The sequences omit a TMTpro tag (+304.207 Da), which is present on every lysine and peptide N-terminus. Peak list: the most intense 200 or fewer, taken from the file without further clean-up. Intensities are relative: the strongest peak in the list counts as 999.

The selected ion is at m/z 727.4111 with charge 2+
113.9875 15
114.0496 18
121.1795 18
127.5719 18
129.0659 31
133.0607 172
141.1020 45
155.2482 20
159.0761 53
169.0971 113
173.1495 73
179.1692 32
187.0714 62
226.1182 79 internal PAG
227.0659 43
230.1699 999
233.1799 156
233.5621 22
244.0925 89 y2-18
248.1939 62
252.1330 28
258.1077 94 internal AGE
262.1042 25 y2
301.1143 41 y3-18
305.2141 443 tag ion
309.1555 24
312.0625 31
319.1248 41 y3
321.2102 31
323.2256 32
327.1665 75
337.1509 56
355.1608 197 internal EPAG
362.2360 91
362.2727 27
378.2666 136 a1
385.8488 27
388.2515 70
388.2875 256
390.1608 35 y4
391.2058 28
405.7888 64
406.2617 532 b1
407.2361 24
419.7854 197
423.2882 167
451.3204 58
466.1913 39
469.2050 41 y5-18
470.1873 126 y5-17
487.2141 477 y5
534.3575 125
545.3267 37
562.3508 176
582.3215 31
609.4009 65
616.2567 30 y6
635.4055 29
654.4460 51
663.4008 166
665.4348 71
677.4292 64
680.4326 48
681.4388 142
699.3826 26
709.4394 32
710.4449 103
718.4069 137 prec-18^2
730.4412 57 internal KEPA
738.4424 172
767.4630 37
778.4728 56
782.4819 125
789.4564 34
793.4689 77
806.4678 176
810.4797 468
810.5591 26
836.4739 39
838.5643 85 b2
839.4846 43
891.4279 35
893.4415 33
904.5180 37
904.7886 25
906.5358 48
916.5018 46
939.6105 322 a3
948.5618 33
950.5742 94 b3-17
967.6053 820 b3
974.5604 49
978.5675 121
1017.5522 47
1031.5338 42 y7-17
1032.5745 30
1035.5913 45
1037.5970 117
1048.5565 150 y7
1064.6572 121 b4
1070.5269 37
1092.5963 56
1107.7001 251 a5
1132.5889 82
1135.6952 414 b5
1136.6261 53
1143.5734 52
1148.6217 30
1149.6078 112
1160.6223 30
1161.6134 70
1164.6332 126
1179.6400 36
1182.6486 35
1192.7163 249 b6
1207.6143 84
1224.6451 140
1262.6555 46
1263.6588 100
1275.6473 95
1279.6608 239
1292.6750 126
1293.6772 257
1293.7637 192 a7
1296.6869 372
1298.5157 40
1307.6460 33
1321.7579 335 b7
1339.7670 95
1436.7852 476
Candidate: TKEPAGEN (0.99)
Chemical formula: C50[13C]14H106N12[15N]4O21
Share of listed intensity explained: 38%
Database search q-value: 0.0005
Protein: NADPH--cytochrome P450 reductase (Por, P37040)
Measured neutral mass: 1452.808 Da
Residues the ladder does not order: none

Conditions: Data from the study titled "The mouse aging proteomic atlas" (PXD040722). Material from Mus musculus was analysed. Sample conditions: strain: C57BL/6J; genotype: wild type; mixed in run: ages 6, 15, 24 and 30 months. The enzyme used for digestion was trypsin. Analysis was carried out on Orbitrap Fusion Lumos.